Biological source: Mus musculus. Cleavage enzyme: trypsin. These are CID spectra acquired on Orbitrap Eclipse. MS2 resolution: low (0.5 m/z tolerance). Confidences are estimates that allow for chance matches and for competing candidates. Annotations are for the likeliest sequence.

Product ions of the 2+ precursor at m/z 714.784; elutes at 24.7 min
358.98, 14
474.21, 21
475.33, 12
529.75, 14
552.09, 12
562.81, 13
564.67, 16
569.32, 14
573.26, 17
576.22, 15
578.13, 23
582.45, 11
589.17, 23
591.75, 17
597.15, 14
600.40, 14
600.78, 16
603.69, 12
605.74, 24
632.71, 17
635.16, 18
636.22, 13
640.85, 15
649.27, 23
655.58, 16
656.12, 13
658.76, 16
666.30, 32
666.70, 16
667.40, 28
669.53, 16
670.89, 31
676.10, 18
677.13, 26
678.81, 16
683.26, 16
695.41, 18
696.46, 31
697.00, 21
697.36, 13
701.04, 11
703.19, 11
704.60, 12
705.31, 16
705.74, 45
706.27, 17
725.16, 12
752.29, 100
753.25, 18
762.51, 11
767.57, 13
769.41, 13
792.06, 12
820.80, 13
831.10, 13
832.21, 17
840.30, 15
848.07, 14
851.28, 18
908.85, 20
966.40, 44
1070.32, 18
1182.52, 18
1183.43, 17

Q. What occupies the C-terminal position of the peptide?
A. Arginine, i.e. R.

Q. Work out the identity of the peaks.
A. 474.21 -> y4 | 589.17 -> y5 | 752.29 -> y6 | 851.28 -> y7 | 966.40 -> y8 | 1182.52 -> y10 | 591.75 -> y10(2+) | 578.13 -> b5 | 677.13 -> b6 | 840.30 -> b7 | 1070.32 -> b9 | 705.74 -> precursor-H2O(2+) | 753.25 -> y6+i | 1183.43 -> y10+i

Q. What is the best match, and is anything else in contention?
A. {"MDSEDVYDDPSR": 0.99}

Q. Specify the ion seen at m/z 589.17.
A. The signal at m/z 589.17 corresponds to y5, namely the last 5 residues (DDPSR), charge 1+.

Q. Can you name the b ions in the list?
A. b5, b6, b7 and b9.

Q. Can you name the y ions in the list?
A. y4, y5, y6, y7, y8 and y10.

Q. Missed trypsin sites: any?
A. Missed sites: 0.